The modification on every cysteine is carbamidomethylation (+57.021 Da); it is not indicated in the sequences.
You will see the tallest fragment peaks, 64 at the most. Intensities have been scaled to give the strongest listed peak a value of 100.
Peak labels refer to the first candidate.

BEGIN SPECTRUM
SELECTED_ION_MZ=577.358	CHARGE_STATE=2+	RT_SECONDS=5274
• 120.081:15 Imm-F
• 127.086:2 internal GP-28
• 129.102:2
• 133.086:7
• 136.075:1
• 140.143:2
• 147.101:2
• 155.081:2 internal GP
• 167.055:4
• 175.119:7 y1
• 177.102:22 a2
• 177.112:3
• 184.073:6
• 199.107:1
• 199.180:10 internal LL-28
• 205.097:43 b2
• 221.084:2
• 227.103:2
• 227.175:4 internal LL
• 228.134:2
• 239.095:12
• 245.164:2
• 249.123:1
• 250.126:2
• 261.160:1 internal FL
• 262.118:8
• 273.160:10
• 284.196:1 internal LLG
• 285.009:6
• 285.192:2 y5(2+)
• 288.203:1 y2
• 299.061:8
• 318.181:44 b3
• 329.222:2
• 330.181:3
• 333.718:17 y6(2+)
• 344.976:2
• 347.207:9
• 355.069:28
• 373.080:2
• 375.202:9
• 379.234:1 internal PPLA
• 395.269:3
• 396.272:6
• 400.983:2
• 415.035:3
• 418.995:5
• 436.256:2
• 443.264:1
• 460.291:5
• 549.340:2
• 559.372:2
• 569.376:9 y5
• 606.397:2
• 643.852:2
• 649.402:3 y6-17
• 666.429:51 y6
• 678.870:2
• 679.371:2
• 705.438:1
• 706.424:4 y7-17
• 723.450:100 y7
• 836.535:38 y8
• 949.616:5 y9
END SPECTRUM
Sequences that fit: {"GFLLGPPLALR": 0.99}
Modified residues: none; Chemical formula: C56H92N14O12; Calculated monoisotopic mass: 1152.7019 Da; Matched intensity: 69%; Backbone bonds with an ion: 7 of 10; Taxon: Phaffia rhodozyma; Neutral mass: 1152.701 Da; Residues the ladder does not order: G1-F2, P7-A9

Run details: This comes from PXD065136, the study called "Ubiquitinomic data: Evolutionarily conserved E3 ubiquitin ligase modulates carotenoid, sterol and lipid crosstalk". The biological source of the sample is Phaffia rhodozyma. Conditions of this sample: strain: CBS 6938; material: cells; time: 12 h culture; extract: K-ε-GG ubiquitin remnant peptide enrichment. Digest: trypsin. Spectra from Q Exactive HF-X, fragmentation method HCD.